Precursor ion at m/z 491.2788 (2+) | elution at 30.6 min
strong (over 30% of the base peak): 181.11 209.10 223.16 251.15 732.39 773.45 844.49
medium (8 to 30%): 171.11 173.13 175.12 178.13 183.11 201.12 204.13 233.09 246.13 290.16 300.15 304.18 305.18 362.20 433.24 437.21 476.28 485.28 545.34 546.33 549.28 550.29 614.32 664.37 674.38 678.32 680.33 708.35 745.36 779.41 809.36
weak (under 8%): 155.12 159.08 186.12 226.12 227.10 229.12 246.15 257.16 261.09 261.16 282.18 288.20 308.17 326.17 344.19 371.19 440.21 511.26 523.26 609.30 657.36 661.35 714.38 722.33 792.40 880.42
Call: HAVEASIVR
Probability: 0.98
Precursor error: +2.8 ppm | Explained intensity: 32% | Bonds covered: 5 of 8 | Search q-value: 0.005 | Observed mass: 980.543 Da
Explained peaks: 773.45 y7; 209.10 b2; 844.49 y8; 181.11 a2; 175.12 y1; 674.38 y6; 290.16 b3-18; 545.34 y5; 300.15 int. AVE; 437.21 b4; 308.17 b3; 371.19 int. AVEA; 257.16 y2-17; 657.36 y6-17

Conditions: Digest: trypsin. Instrument = Q Exactive.